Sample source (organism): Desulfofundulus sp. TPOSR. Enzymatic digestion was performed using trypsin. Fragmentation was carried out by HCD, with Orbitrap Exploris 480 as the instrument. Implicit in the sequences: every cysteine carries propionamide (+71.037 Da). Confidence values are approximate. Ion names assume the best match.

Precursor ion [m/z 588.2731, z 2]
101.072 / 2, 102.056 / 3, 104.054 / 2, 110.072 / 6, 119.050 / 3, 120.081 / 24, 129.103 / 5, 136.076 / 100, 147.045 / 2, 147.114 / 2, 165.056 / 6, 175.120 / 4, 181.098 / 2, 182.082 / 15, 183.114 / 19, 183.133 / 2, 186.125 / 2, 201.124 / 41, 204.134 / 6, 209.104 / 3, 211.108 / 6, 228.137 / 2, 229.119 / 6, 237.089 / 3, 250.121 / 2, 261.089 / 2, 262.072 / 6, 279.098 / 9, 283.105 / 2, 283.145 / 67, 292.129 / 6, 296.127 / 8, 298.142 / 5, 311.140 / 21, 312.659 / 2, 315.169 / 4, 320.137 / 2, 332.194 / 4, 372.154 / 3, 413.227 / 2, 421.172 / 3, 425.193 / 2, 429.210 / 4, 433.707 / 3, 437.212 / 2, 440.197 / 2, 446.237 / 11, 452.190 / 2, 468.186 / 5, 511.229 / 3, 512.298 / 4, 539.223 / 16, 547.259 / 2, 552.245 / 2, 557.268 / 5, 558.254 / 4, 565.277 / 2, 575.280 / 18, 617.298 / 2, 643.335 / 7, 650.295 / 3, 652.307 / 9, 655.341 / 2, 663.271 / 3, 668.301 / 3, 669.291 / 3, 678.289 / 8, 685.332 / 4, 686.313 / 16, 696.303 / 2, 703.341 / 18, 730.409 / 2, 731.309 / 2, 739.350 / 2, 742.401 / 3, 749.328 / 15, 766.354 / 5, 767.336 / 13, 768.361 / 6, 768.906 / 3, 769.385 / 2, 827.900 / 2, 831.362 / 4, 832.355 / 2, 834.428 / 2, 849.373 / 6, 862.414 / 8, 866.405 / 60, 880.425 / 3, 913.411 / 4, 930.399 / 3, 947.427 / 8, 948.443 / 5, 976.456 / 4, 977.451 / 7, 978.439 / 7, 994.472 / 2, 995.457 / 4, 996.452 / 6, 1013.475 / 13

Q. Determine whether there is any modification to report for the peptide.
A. None.

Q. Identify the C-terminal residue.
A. Tyrosine (Y)

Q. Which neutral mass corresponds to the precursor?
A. 1174.532 Da, obtained as 2 × (m/z − 1.00728).

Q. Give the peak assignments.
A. 101.072 imm Q, 102.056 a1, 110.072 imm H, 136.076 imm Y, 182.082 y1, 201.124 a2, 211.108 b2-H2O, 229.119 b2, 279.098 y2-NH3, 296.127 y2, 298.142 b3-H2O, 452.190 internal DQHA, 468.186 internal SDQH, 617.298 y5, 668.301 a6, 678.289 b6-H2O, 696.303 b6, 749.328 b7-H2O, 767.336 b7, 862.414 b8-H2O, 880.425 b8, 930.399 y8-NH3, 947.427 y8, 976.456 b9-H2O, 977.451 b9-NH3, 994.472 b9

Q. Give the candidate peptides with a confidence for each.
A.
  EVSDQHAINY [very strong, 99%]

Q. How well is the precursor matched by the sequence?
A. Theoretical m/z = 588.2700, thus error = +5.3 ppm.